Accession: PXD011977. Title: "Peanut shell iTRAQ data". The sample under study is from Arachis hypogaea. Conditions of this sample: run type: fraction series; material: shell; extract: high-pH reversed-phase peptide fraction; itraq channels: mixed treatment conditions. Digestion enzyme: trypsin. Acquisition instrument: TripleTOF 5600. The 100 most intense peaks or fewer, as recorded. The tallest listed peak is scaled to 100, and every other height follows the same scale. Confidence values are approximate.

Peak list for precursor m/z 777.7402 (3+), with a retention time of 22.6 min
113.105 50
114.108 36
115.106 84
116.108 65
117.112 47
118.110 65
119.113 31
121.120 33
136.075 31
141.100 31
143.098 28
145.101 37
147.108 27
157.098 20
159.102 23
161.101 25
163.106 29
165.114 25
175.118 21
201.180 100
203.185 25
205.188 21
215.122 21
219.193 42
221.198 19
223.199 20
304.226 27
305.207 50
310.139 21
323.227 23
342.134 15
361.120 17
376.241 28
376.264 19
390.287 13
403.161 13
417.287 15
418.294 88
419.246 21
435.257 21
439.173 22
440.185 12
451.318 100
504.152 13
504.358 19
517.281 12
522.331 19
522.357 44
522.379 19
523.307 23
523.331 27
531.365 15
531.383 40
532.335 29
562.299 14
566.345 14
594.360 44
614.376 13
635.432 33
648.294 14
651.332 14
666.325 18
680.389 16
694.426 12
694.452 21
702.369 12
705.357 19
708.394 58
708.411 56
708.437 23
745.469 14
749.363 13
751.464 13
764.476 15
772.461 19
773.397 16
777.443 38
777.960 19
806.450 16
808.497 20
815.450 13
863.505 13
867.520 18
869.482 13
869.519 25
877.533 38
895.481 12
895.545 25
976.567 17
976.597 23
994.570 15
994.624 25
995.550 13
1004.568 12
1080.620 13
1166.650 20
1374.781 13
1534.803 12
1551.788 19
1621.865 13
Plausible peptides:
1. [iTRAQ8plex]-IIYGGSVNGGNC[Carbamidomethyl]AELAK[iTRAQ8plex] - 99%
Modified residues: an iTRAQ 8-plex tag on the N-terminus, carbamidomethylation on C12 and an iTRAQ 8-plex tag on K17
Elemental formula: C87[13C]14H167N27[15N]2O31S
Monoisotopic mass: 2330.2514 Da
Explained intensity: 33%
Backbone bonds with an ion: 11 of 16
Order taken from the database: S6-V7, N8-N11, C12-A13
Peak annotations:
- y1 +K[iTRAQ8plex], 451.318
- y2 +A, 522.357
- y3 +L, 635.432
- y4 +E, 764.476
- y6 +C[Carbamidomethyl]A, 995.550
- b1 +[iTRAQ8plex]-I, 418.294
- b2 +I, 531.383
- b3 +Y, 694.452
- b4 +G, 751.464
- b5 +G, 808.497
- b7 +SV, 994.570
- b7-H2O, 976.567
- imm(Y), 136.075
- tag reporter, 113.105
- tag reporter, 114.108
- tag reporter, 115.106
- tag reporter, 116.108
- tag reporter, 117.112
- tag reporter, 118.110
- tag reporter, 119.113
- tag reporter, 121.120